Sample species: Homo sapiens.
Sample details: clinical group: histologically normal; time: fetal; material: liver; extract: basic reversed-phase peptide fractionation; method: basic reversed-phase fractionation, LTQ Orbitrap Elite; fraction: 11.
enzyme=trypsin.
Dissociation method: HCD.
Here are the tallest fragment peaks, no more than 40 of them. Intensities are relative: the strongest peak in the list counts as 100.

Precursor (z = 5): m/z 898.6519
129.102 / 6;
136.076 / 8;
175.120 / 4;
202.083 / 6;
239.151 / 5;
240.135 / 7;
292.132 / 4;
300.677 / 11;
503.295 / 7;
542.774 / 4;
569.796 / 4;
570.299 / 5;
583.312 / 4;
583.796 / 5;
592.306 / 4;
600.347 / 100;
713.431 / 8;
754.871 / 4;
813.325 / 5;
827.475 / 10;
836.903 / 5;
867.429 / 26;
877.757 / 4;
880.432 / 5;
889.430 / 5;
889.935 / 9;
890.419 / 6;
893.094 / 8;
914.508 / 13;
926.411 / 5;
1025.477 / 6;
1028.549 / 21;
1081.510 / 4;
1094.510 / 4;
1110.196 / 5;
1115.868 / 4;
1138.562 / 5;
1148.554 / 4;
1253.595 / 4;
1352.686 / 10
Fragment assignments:
- y1 +R, 175.120
- y4 +TNL, 503.295
- y5 +P, 600.347
- y5(2+), 300.677
- y6 +I, 713.431
- y7 +N, 827.475
- y8 +S, 914.508
- y9 +N, 1028.549
- b9(2+), 542.774
- b10(2+) +V, 592.306
- b2-H2O, 239.151
- b2-NH3, 240.135
- b10-NH3(2+), 583.796
- b13-NH3(2+), 754.871
- int. NS, 202.083
- imm. Y, 136.076
Candidate peptides:
1) QKQVKDNENVVNEYSSELEKHQLYIDETVNSNIPTNLR via the M+1 peak - toss-up
Measured neutral mass: 4488.223 Da (M+1 peak)